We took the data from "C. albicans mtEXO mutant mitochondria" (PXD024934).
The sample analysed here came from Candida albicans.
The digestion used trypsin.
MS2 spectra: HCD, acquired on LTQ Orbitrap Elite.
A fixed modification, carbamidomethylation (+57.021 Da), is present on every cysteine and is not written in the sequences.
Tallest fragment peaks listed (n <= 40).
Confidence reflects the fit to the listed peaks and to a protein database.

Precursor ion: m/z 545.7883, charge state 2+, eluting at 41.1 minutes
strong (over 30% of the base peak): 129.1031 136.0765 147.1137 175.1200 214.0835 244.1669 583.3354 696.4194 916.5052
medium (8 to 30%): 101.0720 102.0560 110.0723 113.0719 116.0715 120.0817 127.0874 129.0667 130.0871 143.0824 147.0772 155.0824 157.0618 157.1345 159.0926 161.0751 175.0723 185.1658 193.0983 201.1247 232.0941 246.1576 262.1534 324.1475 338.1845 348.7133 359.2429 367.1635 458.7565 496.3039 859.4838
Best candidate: SSGYLSHLAR (99%)
Modifications: none
Chemical formula: C47H75N15O15
Theoretical neutral mass: 1089.5567 Da
Bond coverage: 8 of 9
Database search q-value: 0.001
Organism: Candida albicans
Neutral mass: 1089.562 Da
Residues whose order the peaks leave open: none
Assignments:
110.0723	H immonium
136.0765	Y immonium
147.0772	a2
157.0618	b2-H2O
175.0723	b2
175.1200	y1
201.1247	int. LS
214.0835	b3-H2O
232.0941	b3
246.1576	y2
338.1845	int. LSH
348.7133	y6^2+
359.2429	y3
458.7565	y8^2+
496.3039	y4
583.3354	y5
696.4194	y6
859.4838	y7
916.5052	y8